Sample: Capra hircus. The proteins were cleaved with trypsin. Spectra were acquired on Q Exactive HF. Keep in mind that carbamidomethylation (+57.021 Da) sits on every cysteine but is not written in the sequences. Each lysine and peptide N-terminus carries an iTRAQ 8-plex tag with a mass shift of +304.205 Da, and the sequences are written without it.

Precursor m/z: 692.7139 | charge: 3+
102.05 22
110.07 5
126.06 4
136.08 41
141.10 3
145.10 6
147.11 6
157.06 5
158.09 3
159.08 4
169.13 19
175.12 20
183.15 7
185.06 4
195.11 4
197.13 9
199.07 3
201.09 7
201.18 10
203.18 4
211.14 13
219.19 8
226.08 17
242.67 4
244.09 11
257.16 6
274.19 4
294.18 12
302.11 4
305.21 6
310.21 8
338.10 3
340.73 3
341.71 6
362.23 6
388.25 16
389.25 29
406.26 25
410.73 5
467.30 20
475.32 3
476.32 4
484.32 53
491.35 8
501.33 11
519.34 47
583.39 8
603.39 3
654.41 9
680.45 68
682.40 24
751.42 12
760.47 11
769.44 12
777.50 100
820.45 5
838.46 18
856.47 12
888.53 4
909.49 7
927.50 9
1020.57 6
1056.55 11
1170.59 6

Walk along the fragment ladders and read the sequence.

Taking the precursor at m/z 692.7139 with its charge of 3+, we get a neutral mass of 2075.120 Da.

The y series goes from the C-terminus, and its starting value is water plus a proton (19.018):
y1 175.12: +156.10 = R
y2 274.19: +99.07 = V
y4 484.32: +210.13 = tentatively L/I + P, order unknown
y5 583.39: +99.07 = V
y6 680.45: +97.06 = P
y7 777.50: +97.05 = P
y9 1020.57: +243.07 = tentatively D + Q, or E + N, order unknown
Difference between MH+ and the last y ion: 1055.56 = an unread stretch

Take a proton (1.007) as the start and read the b series from the N-terminus:
b1 406.26: +405.25 = T with the terminal +304.21
b2 519.34: +113.08 = L/I
b3 682.40: +163.06 = Y
b4 769.44: +87.04 = S
b5 856.47: +87.03 = S
b6 927.50: +71.03 = A
b7 1056.55: +129.05 = E
b8 1170.59: +114.04 = N

The complement of y 777.50 lies 129.04 from b 1170.59: E

From these steps alone: TLYSSAENEPPV<gap 210.13>VR. Each L may be isoleucine.

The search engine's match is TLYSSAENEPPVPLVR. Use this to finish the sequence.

210.13: PL, 210.137 by calculation
The whole peptide comes to 2075.121 Da, against 2075.120 measured.

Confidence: near certain, 99%
Marked peaks: 777.50 -> y(7), 680.45 -> y(6), 484.32 -> y(4), 519.34 -> b(2), 136.08 -> Y immonium, 389.25 -> y(7)(2+), 406.26 -> b(1), 682.40 -> b(3), 102.05 -> E immonium, 175.12 -> y(1), 467.30 -> y(4)-NH3, 169.13 -> internal PV-CO, 838.46 -> b(5)-H2O, 226.08 -> internal EN-H2O, 211.14 -> internal PL, 856.47 -> b(5), 294.18 -> internal PPV, 751.42 -> b(4)-H2O, 769.44 -> b(4), 501.33 -> b(2)-H2O, 760.47 -> y(7)-NH3, 1056.55 -> b(7), 244.09 -> internal EN, 197.13 -> internal PV, 927.50 -> b(6), 654.41 -> a(3), 491.35 -> a(2), 310.21 -> internal VPL, 583.39 -> y(5), 201.09 -> internal AE, 183.15 -> internal PL-CO, 909.49 -> b(6)-H2O, 257.16 -> y(2)-NH3, 1020.57 -> y(9), 1170.59 -> b(8), 195.11 -> internal PP, 159.08 -> internal SA, 888.53 -> y(8)-H2O, 242.67 -> y(4)(2+), 274.19 -> y(2), 603.39 -> internal PPVPLV, 340.73 -> y(6)(2+), 158.09 -> y(1)-NH3